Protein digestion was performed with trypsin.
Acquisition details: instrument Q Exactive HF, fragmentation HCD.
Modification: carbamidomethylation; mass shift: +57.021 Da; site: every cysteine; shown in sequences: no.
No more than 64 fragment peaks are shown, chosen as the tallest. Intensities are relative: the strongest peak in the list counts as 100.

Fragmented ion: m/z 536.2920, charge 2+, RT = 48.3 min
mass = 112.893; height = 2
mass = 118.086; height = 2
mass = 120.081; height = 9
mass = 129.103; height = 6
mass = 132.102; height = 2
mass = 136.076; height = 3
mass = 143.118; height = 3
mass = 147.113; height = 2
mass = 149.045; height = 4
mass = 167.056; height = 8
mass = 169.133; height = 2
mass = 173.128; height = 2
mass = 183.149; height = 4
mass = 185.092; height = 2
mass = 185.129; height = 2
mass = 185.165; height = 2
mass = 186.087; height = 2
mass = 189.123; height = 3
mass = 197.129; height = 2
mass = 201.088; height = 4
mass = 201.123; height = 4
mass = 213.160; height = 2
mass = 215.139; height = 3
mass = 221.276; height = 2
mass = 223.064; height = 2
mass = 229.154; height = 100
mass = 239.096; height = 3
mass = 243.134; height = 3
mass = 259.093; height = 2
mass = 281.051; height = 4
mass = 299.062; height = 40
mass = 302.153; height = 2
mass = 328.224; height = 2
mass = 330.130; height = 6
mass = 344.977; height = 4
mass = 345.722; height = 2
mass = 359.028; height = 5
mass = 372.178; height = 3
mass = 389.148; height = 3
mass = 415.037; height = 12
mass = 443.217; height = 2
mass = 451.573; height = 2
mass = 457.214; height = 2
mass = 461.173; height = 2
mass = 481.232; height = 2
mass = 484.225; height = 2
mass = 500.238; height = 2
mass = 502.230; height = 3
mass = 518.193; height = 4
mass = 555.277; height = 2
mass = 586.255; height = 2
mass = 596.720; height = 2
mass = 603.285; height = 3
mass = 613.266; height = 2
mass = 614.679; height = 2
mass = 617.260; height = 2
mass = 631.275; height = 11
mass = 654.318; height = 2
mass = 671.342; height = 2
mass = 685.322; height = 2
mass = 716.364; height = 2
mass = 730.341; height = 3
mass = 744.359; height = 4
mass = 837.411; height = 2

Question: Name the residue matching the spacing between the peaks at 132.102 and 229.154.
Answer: Measured gap 97.052 versus residue mass 97.053: a match to proline (P).

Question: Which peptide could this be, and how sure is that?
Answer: IGMAEEIVPL (99%)

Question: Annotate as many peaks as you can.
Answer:
y1: 132.102
a2: 143.118
y2: 229.154
b3: 302.153
y3: 328.224
internal AEE: 330.130
internal EEI: 372.178
internal GMAE: 389.148
internal MAEE: 461.173
b5-H2O: 484.225
b5: 502.230
a6: 603.285
b6-H2O: 613.266
b6: 631.275
a7: 716.364
b7: 744.359

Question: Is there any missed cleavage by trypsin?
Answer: Zero missed sites.